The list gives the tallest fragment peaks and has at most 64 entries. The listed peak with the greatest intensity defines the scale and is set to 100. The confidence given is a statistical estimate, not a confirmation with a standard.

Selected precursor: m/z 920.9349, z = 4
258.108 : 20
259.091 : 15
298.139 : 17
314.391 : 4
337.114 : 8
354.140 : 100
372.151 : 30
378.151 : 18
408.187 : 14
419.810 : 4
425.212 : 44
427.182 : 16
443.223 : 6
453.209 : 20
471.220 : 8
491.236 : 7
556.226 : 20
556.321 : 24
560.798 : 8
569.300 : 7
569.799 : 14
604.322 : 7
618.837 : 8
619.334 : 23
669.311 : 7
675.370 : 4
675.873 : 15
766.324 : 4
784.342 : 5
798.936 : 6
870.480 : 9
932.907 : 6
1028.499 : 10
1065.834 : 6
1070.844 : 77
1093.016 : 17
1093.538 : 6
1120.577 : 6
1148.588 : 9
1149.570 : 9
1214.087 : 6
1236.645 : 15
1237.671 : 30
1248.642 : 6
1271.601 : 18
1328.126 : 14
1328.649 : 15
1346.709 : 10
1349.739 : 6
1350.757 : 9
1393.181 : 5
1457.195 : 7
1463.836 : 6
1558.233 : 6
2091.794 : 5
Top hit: EQNVPAEEEIDELENESEHIVVYDGEKPVGAGR [high, 90%]
PTMs: none
Elemental formula: C156H242N42O61
Matched intensity: 60%
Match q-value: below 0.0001
Taxon: Bacillus subtilis
Measured neutral mass: 3679.710 Da
Peak labels: 258.108 -> b2 | 259.091 -> EE internal | 298.139 -> PAE internal | 354.140 -> b3-H2O | 372.151 -> b3 | 427.182 -> PAEE internal | 443.223 -> a4 | 453.209 -> b4-H2O | 471.220 -> b4 | 556.226 -> PAEEE internal | 556.321 -> y6 | 669.311 -> PAEEEI internal | 798.936 -> y15 2+ | 870.480 -> y9 | 1028.499 -> y19 2+ | 1070.844 -> y29 3+ | 1093.016 -> y20 2+ | 1148.588 -> y11 | 1149.570 -> y21 2+ | 1214.087 -> y22 2+ | 1271.601 -> y23 2+ | 1328.126 -> y24 2+ | 1346.709 -> y13 | 1457.195 -> y26 2+

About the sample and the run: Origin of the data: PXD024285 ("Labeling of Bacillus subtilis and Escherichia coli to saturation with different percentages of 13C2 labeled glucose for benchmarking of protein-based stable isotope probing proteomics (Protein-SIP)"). Species in the dataset: Escherichia coli and Bacillus subtilis subsp. subtilis 6051-HGW. The protease used was trypsin. Acquisition: HCD on Q Exactive Plus.